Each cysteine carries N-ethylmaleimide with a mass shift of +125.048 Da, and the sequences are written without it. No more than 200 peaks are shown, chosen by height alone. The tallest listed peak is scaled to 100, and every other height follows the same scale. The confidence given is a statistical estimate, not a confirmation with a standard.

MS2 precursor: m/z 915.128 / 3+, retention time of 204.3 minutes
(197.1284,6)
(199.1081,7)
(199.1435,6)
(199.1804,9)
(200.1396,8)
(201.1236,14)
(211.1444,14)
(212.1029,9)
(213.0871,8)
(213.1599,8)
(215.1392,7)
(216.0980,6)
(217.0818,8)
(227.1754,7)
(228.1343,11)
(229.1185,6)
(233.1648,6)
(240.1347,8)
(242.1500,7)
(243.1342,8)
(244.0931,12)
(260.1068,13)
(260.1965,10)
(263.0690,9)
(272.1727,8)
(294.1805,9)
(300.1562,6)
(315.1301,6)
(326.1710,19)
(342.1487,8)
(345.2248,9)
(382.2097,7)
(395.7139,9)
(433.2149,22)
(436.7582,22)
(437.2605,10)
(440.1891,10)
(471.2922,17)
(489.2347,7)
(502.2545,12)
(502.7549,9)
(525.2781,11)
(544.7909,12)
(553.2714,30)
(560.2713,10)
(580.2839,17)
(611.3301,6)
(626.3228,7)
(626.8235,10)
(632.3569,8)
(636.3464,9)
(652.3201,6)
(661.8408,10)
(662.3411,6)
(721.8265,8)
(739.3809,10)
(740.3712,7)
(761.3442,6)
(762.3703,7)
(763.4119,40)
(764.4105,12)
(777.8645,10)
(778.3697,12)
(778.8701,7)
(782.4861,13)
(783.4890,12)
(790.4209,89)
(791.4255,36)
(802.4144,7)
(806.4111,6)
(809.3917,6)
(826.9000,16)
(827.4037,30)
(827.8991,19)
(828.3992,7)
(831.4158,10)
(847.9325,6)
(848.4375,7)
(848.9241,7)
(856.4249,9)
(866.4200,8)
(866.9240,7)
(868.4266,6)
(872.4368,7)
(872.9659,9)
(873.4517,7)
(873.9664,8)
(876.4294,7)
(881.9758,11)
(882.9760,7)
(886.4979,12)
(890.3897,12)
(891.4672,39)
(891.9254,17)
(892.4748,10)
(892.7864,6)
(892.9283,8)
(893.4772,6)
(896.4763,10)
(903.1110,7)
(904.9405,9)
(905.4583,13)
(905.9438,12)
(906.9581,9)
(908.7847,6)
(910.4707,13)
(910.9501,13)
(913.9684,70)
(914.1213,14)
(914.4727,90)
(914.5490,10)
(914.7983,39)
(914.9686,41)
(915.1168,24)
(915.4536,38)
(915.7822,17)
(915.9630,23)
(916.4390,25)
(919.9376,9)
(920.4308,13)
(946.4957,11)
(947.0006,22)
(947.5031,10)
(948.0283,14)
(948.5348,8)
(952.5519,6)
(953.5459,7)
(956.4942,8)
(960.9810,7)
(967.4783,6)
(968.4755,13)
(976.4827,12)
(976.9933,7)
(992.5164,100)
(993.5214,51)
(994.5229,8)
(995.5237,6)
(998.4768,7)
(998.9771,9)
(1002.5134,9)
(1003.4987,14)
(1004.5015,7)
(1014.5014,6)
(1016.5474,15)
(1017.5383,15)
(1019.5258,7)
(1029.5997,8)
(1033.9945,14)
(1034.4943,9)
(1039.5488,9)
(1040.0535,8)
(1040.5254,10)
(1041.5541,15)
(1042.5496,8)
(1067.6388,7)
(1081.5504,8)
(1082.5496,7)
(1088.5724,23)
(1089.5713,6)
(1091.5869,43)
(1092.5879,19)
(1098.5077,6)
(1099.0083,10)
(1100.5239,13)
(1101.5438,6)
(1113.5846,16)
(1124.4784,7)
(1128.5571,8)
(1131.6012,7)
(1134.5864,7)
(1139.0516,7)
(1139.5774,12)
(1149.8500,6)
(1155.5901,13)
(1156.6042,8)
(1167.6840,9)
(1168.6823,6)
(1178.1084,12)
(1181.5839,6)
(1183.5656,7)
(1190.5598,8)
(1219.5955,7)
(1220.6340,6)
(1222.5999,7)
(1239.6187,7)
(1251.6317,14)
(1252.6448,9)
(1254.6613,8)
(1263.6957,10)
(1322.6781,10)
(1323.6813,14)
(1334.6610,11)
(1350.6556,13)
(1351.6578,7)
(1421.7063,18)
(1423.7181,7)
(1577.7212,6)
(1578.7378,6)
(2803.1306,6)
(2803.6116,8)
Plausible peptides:
#1 STNHLPLPLDYASNEVTTPLFGNSR, probability 0.99
PTMs: none
Molecular formula: C121H187N33O40
Share of listed intensity explained: 34%
Cleavages seen: 14 of 24
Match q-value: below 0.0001
Protein match: receptor protein-tyrosine kinase (Eph, Q9Y1J0)
Residues the ladder does not order: S1-H4, P6-L7, P8-D10, P19-L20, G22-R25
Annotated peaks:
y9	992.5164
y7	790.4209
y9 M+1	993.5214
y10	1091.5869
b7	763.4119
y8	891.4672
y7 M+1	791.4255
b15^2+ M+1	827.4037
b5	553.2714
b10	1088.5724
y4	433.2149
y10 M+1	1092.5879
int PLD	326.1710
b15^2+ M+2	827.8991
y13	1421.7063
y5	580.2839
b15^2+	826.9000
b12 M+1	1323.6813
b11	1251.6317
b18-H2O^2+	968.4755
b10^2+	544.7909
b7 M+1	764.4105
a5	525.2781
y12	1334.6610
b4	440.1891
b12^2+	661.8408
y8 M+1	892.4748
b12	1322.6781
int PLDYA	560.2713
b11^2+ M+1	626.8235
y7^2+	395.7139
b11 M+1	1252.6448
y9 M+2	994.5229
b15^2+ M+3	828.3992
y8-H2O	873.4517
b16^2+	876.4294
b11^2+	626.3228
b7^2+	382.2097
int PLDY	489.2347
y11	1220.6340
b10 M+1	1089.5713
y8 M+2	893.4772
y9 M+3	995.5237
int TTP	300.1562
b12^2+ M+1	662.3411

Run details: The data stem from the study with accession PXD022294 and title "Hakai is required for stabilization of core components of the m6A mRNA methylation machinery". Taxonomy: Drosophila melanogaster. Recorded for this sample: strain: S2R+; material: cells; genotype: control knockdown (lacZ dsRNA). The peptides result from digestion with trypsin. The fragmentation method was HCD, and the measurements were made on Q Exactive Plus.